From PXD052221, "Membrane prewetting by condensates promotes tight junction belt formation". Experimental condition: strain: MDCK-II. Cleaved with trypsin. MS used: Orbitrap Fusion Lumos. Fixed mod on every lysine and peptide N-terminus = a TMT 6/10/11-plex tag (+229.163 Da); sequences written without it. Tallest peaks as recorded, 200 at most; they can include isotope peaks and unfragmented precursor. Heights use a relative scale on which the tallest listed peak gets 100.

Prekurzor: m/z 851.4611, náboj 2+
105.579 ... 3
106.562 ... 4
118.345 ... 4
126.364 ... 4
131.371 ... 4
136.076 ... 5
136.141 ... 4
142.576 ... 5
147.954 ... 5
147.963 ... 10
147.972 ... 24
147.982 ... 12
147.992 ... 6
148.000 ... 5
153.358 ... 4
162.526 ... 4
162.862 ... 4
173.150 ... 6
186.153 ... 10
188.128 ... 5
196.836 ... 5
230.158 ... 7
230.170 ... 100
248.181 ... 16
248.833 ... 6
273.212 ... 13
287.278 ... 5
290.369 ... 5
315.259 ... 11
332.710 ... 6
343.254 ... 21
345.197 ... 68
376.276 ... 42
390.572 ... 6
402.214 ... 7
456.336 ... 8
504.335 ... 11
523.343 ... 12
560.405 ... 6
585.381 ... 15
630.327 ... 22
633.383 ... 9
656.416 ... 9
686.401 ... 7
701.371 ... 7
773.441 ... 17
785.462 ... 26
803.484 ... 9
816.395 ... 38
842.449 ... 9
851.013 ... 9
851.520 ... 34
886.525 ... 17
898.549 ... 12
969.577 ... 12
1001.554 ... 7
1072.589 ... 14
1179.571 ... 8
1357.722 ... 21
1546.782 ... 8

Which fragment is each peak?
imm. Y 136.08, whole tag 230.17, b1 345.20, y1 376.28, b2 402.21, y2 523.34, b4 630.33, y3 686.40, b5 701.37, y4 773.44, b6 816.40, p-H2O++ 842.45, y5 886.53, y6 1001.55, y7 1072.59, b9 1179.57, y10 1357.72

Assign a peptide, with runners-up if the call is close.
N(deam)GLDADISYFK
Confidence in the match: firm

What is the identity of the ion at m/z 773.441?
m/z 773.441 corresponds to y4, i.e. the last 4 residues (SYFK), charge 1+.

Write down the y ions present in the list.
y1, y2, y3, y4, y5, y6, y7 and y10.